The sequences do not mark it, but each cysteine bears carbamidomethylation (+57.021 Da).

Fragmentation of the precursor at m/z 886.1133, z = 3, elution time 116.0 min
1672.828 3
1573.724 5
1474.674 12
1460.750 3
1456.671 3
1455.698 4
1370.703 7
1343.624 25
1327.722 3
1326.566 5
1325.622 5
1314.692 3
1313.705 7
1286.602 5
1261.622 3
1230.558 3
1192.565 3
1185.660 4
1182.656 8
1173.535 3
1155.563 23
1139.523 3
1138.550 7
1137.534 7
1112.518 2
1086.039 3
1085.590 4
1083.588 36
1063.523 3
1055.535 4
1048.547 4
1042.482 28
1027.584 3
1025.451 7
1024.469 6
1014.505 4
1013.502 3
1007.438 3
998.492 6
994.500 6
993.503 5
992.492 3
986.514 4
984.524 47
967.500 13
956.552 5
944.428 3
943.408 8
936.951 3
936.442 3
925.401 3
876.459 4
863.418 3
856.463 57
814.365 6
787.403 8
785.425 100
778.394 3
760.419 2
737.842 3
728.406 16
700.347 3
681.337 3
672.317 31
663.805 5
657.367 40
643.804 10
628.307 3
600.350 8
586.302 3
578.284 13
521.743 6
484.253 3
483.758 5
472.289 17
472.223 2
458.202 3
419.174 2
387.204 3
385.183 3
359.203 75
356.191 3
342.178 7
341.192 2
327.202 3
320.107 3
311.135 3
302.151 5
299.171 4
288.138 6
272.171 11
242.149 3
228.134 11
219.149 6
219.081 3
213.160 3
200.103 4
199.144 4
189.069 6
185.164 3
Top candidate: AGINGSQADEVIMGMVVQAGAGQIPSR (99%)
Modifications: none; Theoretical neutral mass: 2655.3109 Da; Precursor mass error: +2.7 ppm; Explained intensity: 74%; Bond coverage: 19 of 26; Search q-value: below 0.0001; Taxon: Bacillus atrophaeus; Measured neutral mass: 2655.318 Da; Order taken from the database: A1-I3, G5-Q7, A8-D9, P25-R27
Fragment matches:
internal VI-CO	185.164
internal MG	189.069
internal VV	199.144
internal QA	200.103
internal VI	213.160
y(4)-NH3++	228.134
b(3)	242.149
internal GMV	288.138
internal VQA	299.171
internal IMG	302.151
internal MGM	320.107
internal VVQ	327.202
y(3)-H2O	341.192
y(3)-NH3	342.178
b(4)	356.191
y(3)	359.203
internal GMVV	387.204
y(4)	472.289
y(10)-H2O++	483.758
y(10)-NH3++	484.253
y(5)	600.350
b(7)	628.307
y(6)	657.367
b(8)-H2O	681.337
y(7)	728.406
y(8)	785.425
b(9)	814.365
y(9)	856.463
b(10)-H2O	925.401
b(10)	943.408
y(10)-NH3	967.500
y(10)	984.524
b(11)-H2O	1024.469
b(11)-NH3	1025.451
b(11)	1042.482
y(11)	1083.588
b(12)-H2O	1137.534
b(12)-NH3	1138.550
b(12)	1155.563
y(12)	1182.656
b(13)	1286.602
y(13)	1313.705
b(14)-H2O	1325.622
b(14)	1343.624
y(14)	1370.703
b(15)-H2O	1456.671
b(15)	1474.674
b(16)	1573.724
b(17)	1672.828

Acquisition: The analysed material came from Bacillus atrophaeus ATCC 9372. Experimental condition: strain: ATCC 9372; material: spores; extract: SDS-PAGE single band, trypsin digest. Digestion protease: trypsin. The peptides were measured on Q Exactive HF.